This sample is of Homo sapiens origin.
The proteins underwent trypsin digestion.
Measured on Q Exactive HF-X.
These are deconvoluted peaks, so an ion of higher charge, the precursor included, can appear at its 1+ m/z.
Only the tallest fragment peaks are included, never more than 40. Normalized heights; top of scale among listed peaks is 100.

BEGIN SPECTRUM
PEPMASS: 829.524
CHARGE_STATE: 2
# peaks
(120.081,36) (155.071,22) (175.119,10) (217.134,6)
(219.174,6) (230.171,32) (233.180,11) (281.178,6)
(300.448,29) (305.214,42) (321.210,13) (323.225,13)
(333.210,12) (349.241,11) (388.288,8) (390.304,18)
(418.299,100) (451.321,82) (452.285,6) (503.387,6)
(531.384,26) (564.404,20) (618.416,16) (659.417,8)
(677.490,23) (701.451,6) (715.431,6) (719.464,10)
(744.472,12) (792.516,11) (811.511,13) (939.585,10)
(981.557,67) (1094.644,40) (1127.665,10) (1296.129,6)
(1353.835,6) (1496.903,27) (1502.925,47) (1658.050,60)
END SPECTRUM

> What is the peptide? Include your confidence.
(tmtpro)-LLSTFDLIK(tmtpro), 0.99

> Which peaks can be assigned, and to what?
y1 = 451.321; y2 = 564.404; y3 = 677.490; y4 = 792.516; y5 = 939.585; y7 = 1127.665; b1 = 418.299; b2 = 531.384; b3 = 618.416; b4 = 719.464; b6 = 981.557; b7 = 1094.644; b4-H2O = 701.451; a1 = 390.304; a2 = 503.387; prec = 1658.050; F immonium = 120.081; tag ion = 305.214